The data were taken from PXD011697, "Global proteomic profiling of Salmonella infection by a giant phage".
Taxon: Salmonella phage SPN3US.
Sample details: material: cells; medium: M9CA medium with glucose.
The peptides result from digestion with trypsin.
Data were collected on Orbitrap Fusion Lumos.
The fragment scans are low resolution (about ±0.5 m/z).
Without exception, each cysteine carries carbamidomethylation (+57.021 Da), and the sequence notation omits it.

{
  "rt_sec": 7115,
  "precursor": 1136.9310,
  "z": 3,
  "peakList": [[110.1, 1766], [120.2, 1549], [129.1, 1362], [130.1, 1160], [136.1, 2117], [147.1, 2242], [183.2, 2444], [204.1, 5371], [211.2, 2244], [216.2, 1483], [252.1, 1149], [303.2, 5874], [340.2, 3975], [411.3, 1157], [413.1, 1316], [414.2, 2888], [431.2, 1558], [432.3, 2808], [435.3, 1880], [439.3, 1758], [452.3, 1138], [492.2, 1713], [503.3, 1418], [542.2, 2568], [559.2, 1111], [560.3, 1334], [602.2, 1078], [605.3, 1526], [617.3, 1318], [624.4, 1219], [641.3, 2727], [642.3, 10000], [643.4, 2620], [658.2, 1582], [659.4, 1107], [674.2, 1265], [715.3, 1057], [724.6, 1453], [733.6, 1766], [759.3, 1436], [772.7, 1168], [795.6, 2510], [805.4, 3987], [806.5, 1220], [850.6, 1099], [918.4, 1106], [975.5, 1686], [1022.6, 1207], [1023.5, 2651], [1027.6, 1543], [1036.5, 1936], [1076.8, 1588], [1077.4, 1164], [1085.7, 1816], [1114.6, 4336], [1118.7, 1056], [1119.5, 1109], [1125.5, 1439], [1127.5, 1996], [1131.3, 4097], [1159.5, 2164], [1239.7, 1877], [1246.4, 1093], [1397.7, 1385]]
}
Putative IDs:
1. QSSQQVIHDLLDTLLQHNVTYGIYPIEVGK (0.99)
Calculated mass: 3407.7725 Da
Precursor error: -0.4 ppm
Intensity explained: 58%
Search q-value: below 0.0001
From protein: Uncharacterized protein (SPN3US_0047, G5DEE0)
Residues: 240-269
Measured neutral mass: 3407.771 Da
Fragment ions:
immonium H 110.1
y1-18 129.1
immonium Y 136.1
y1 147.1
y2 204.1
b2 or b4^2 216.2
y3 303.2
b4-18 413.1
y4-18 or b4-17 414.2
b4 431.2
y4 432.3
b5-17 542.2
b5 559.2
b6-17 641.3
y6 642.3
y6+i 643.4
b6 658.2
b13^2 733.6
y14^2 795.6
y7 805.4
y7+i 806.5
y15-18^2 850.6
y8 918.4
y9 975.5
b9 1023.5
b19-18^2 1076.8
b19^2 1085.7
prec-18^3 1131.3
y11 1239.7
b22^2 1246.4